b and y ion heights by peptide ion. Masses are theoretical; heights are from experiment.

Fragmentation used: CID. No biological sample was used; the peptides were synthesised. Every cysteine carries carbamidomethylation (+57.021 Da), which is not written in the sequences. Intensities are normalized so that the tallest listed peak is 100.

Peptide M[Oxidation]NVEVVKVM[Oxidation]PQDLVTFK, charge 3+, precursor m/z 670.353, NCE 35
198.12,1 "y3^2+" | 262.09,13 "b2" | 294.18,1 "y2"
304.19,1 "y5^2+" | 361.15,24 "b3" | 395.23,3 "y3"
458.25,2 "b8^2+" | 474.26,11 "y8^2+" | 490.20,6 "b4"
494.30,2 "y4" | 531.77,3 "b9^2+" | 547.78,4 "y9^2+"
580.30,2 "b10^2+" | 589.27,8 "b5" | 597.32,4 "y10^2+"
607.38,11 "y5" | 644.33,6 "b11^2+" | 661.36,27 "y11^2+"
688.33,5 "b6" | 710.90,38 "y12^2+" | 722.41,5 "y6"
758.38,3 "b13^2+" | 760.43,42 "y13^2+" | 807.92,2 "b14^2+"
816.43,14 "b7" | 824.95,100 "y14^2+" | 850.47,3 "y7"
858.44,1 "b15^2+" | 874.49,38 "y15^2+" | 915.50,3 "b8"
931.51,13 "y16^2+" | 931.97,13 "b16^2+" | 947.52,29 "y8"
1062.53,3 "b9" | 1094.56,4 "y9" | 1159.58,1 "b10"
1193.62,3 "y10" | 1287.64,1 "b11" | 1321.72,1 "y11"
1420.79,1 "y12"

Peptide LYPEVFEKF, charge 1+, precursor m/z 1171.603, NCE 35
374.21,2 "b3" | 423.22,2 "y3" | 503.25,3 "b4"
570.29,16 "y4" | 602.32,50 "b5" | 669.36,15 "y5"
749.39,17 "b6" | 798.40,1 "y6" | 878.43,34 "b7"
895.46,100 "y7" | 1006.52,18 "b8" | 1058.52,3 "y8"

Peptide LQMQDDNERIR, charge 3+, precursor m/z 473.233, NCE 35
175.12,1 "y1" | 222.66,1 "y3^2+" | 242.15,8 "b2"
287.18,1 "y4^2+" | 288.20,1 "y2" | 344.20,2 "y5^2+"
373.19,1 "b3" | 401.71,3 "y6^2+" | 444.30,1 "y3"
459.23,3 "y7^2+" | 501.25,1 "b4" | 523.25,8 "y8^2+"
565.75,1 "b9^2+" | 573.35,1 "y4" | 588.77,100 "y9^2+"
616.28,1 "b5" | 622.29,1 "b10^2+" | 652.80,8 "y10^2+"
687.39,1 "y5" | 731.30,1 "b6" | 802.42,1 "y6"
845.35,1 "b7" | 1130.49,1 "b9"

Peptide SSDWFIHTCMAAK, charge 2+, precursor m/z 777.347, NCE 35
218.15,1 "y2" | 289.19,5 "y3" | 290.10,4 "b3"
341.16,1 "y6^2+" | 409.69,2 "y7^2+" | 420.23,4 "y4"
437.20,2 "b7^2+" | 466.23,3 "y8^2+" | 476.18,8 "b4"
539.76,7 "y9^2+" | 580.26,15 "y5" | 623.25,29 "b5"
632.80,35 "y10^2+" | 633.26,37 "b10^2+" | 668.78,2 "b11^2+"
681.31,50 "y6" | 690.32,31 "y11^2+" | 704.29,4 "b12^2+"
733.83,4 "y12^2+" | 736.33,19 "b6" | 818.36,100 "y7"
873.39,21 "b7" | 931.45,64 "y8" | 974.44,9 "b8"
1078.52,40 "y9" | 1134.47,4 "b9" | 1264.60,4 "y10"
1265.51,8 "b10" | 1336.54,10 "b11" | 1379.62,1 "y11"
1407.58,15 "b12" | 1466.66,1 "y12"

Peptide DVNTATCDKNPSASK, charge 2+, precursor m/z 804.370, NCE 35
234.14,20 "y2" | 305.18,6 "y3" | 329.15,8 "b3"
392.21,7 "y4" | 430.19,4 "b4" | 489.27,59 "y5"
501.23,7 "b5" | 560.24,4 "b10^2+" | 589.78,10 "y11^2+"
602.28,5 "b6" | 603.31,38 "y6" | 640.30,31 "y12^2+"
697.32,49 "y13^2+" | 731.32,65 "b14^2+" | 731.40,65 "y7"
746.86,52 "y14^2+" | 762.31,8 "b7" | 846.43,15 "y8"
877.34,10 "b8" | 1005.43,7 "b9" | 1006.46,46 "y9"
1107.51,100 "y10" | 1119.47,70 "b10" | 1178.55,43 "y11"
1216.53,4 "b11" | 1279.59,2 "y12" | 1374.60,19 "b13"
1393.64,7 "y13" | 1461.63,6 "b14"

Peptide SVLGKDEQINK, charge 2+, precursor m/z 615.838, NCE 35
187.11,5 "b2" | 243.16,2 "b5^2+" | 261.16,11 "y2"
300.19,5 "b3" | 357.21,2 "b4" | 365.19,1 "b7^2+"
373.69,1 "y6^2+" | 374.24,5 "y3" | 429.22,1 "b8^2+"
437.74,4 "y7^2+" | 466.25,19 "y8^2+" | 485.31,5 "b5"
502.30,8 "y4" | 522.79,100 "y9^2+" | 572.32,4 "y10^2+"
600.34,14 "b6" | 631.34,14 "y5" | 729.38,7 "b7"
746.37,29 "y6" | 857.44,7 "b8" | 874.46,9 "y7"
931.48,33 "y8" | 970.52,13 "b9" | 1044.57,17 "y9"
1084.56,7 "b10"

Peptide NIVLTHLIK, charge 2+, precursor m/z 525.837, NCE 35
228.13,20 "b2" | 260.20,2 "y2" | 306.20,1 "y5^2+"
327.20,21 "b3" | 373.28,3 "y3" | 396.24,1 "b7^2+"
412.27,17 "y7^2+" | 440.29,4 "b4" | 468.82,4 "y8^2+"
510.34,6 "y4" | 541.33,1 "b5" | 611.39,18 "y5"
678.39,2 "b6" | 724.47,42 "y6" | 791.48,6 "b7"
823.54,100 "y7" | 904.56,11 "b8" | 936.62,1 "y8"